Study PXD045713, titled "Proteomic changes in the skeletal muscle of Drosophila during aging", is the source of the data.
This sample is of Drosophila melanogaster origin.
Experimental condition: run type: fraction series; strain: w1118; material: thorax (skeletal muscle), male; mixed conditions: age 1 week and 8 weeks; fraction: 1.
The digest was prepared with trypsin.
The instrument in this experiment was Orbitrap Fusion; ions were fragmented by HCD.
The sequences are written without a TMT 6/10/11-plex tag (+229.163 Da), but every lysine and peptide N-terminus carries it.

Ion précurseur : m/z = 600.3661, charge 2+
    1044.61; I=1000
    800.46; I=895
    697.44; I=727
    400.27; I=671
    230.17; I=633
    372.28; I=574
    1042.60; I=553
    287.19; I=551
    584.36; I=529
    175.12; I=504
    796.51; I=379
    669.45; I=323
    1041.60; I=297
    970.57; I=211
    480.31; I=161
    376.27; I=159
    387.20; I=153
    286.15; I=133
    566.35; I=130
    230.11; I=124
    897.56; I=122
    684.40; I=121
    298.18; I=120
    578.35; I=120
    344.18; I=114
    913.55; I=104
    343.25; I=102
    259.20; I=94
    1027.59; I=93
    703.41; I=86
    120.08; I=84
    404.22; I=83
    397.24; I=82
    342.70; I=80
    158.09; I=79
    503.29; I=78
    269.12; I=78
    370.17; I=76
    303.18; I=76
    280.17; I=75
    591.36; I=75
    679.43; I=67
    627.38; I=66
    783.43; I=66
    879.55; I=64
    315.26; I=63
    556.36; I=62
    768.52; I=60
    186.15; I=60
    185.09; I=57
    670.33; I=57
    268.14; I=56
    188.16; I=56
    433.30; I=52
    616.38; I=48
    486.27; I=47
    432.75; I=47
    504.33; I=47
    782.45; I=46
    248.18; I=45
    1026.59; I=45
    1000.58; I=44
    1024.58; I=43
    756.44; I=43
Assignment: GLPSIVTQR 99%
Modifications: only the fixed ones
Formula: C50[13C]4H95N14[15N]O15
Theoretical neutral mass: 1198.7237 Da
Explained intensity: 67%
From protein: AT07710p (Dmel\CG7910, Q9VHW0)
Residues: 367-375
Species: Drosophila melanogaster
Measured neutral mass: 1198.718 Da
Order taken from the database: none
Marked peaks:
175.12: y1
303.18: y2
404.22: y3
503.29: y4
616.38: y5
703.41: y6
800.46: y7
913.55: y8
287.19: b1
400.27: b2
584.36: b4
697.44: b5
796.51: b6
897.56: b7
158.09: y1-NH3
286.15: y2-NH3
387.20: y3-NH3
486.27: y4-NH3
782.45: y7-H2O
783.43: y7-NH3
566.35: b4-H2O
679.43: b5-H2O
879.55: b7-H2O
259.20: a1
372.28: a2
556.36: a4
669.45: a5
768.52: a6
591.36: precursor-H2O^2+
185.09: internal-PS
230.11: internal-TQ
280.17: internal-LPS-H2O
298.18: internal-LPS
397.24: internal-PSIV
230.17: tag ion